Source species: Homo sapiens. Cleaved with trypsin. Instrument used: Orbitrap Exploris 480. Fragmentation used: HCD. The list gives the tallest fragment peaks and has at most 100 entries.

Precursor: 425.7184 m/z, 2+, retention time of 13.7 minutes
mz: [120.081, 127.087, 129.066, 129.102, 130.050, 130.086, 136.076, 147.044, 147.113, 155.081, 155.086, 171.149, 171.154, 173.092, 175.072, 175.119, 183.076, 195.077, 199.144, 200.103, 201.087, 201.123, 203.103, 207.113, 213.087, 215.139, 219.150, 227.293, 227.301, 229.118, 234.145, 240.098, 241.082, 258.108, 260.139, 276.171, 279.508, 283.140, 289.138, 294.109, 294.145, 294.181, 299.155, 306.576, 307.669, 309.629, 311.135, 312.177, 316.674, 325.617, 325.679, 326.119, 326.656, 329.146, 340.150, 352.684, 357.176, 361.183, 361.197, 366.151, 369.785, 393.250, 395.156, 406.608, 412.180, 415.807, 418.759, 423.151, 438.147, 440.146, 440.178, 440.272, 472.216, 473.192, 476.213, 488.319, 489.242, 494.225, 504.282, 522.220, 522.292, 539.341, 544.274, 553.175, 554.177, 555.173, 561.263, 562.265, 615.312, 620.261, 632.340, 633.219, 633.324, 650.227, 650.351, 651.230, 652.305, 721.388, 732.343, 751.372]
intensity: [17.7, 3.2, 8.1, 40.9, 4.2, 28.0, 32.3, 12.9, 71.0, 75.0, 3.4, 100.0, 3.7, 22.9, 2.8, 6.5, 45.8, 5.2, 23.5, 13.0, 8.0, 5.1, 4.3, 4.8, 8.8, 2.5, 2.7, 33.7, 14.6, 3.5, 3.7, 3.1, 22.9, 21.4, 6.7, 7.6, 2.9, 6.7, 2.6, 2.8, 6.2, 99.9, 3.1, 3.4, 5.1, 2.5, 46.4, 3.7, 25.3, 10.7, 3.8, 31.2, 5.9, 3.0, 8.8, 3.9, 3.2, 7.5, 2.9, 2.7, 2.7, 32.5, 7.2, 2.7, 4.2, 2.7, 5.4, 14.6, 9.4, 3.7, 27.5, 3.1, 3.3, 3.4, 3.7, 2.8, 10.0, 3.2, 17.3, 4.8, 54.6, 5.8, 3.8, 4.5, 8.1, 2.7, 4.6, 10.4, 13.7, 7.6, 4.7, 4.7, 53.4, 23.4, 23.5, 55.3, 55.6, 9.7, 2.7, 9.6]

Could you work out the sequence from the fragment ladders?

The neutral mass of the precursor (m/z 425.7184, 2+) is 849.422 Da.

Stepping through the y ions from the C-terminus, beginning from water plus a proton (19.018):
y1 147.113: +128.095 = K
y2 294.181: +147.068 = F
y3 393.250: +99.069 = V
y4 522.292: +129.042 = E
y5 650.351: +128.059 = Q
y6 721.388: +71.037 = A
The gap from the last y ion to the whole peptide (MH+) is 129.04, which corresponds to E

b series, read from the N-terminus, beginning at a proton (1.007):
b2 201.087: +200.080 = a mass that would fit A + E
b3 329.146: +128.059 = Q

The matched sequence, EAQEVFK, has a theoretical mass of 849.423 Da.

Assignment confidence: 99%
Interpreted peaks: 294.18: y(2) | 147.11: y(1) | 522.29: y(4) | 633.32: y(5)-NH3 | 311.14: b(3)-H2O | 183.08: b(2)-H2O | 129.10: y(1)-H2O | 393.25: y(3) | 130.09: y(1)-NH3 | 440.18: b(4)-H2O | 316.67: y(5)-H2O 2+ | 650.35: y(5) | 173.09: a(2) | 258.11: int QE | 120.08: F immonium | 504.28: y(4)-H2O | 200.10: int AQ | 721.39: y(6) | 201.09: b(2) | 276.17: y(2)-H2O | 201.12: int EV-CO | 632.34: y(5)-H2O | 352.68: y(6)-NH3 2+ | 325.68: y(5) 2+ | 229.12: int EV | 357.18: int QEV | 240.10: int QE-H2O | 329.15: b(3) | 361.20: y(6) 2+